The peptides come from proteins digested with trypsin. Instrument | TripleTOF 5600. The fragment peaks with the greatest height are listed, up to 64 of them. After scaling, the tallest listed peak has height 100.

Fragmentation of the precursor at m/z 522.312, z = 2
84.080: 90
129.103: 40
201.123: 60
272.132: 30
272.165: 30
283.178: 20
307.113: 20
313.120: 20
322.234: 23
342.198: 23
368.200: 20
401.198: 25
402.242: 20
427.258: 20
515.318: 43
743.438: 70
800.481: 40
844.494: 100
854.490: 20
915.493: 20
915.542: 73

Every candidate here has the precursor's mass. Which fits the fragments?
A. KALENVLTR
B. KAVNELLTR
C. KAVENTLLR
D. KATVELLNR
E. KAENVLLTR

D: KATVELLNR. The b and y ions that match come to 2 for A, 2 for B, 2 for C, 4 for D and 2 for E.

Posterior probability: 99%
Interpreted peaks: y3+ +LNR (402.24); y6+ +VEL (743.44); y7+ +T (844.49); y8+ +A (915.54); y2-NH3+ (272.13); b3-H2O+ (283.18); imm K-NH3 (84.08)